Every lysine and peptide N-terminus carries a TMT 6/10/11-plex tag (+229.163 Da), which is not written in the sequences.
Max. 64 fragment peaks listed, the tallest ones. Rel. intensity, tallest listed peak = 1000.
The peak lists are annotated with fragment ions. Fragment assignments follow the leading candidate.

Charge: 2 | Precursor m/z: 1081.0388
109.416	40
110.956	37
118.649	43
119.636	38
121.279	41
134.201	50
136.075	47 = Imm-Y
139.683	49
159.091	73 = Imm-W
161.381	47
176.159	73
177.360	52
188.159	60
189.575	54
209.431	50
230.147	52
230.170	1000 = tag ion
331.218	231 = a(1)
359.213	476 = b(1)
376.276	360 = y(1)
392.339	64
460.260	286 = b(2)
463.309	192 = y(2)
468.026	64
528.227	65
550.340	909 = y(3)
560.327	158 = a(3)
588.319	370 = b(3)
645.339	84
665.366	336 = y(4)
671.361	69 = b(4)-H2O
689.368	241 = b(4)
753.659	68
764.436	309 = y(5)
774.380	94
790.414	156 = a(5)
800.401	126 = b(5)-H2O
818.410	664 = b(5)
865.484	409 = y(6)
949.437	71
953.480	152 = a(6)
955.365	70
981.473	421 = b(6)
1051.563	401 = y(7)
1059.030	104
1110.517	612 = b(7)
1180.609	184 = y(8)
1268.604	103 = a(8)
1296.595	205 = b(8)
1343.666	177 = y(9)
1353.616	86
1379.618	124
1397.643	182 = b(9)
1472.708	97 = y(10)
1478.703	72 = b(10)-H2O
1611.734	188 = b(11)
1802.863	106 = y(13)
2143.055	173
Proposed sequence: ETQTEYEWTVDSSK, 99%
Modified residues: only the fixed ones | Formula: C89[13C]8H147N19[15N]2O34 | Precursor error: +0.1 ppm | Cleavages seen: 13 of 13 | Residues whose order the peaks leave open: none

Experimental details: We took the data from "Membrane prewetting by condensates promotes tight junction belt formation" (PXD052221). Sample source (organism): Canis lupus familiaris. Recorded for this sample: strain: MDCK-II. enzyme=trypsin. The peptides were measured on Orbitrap Fusion Lumos.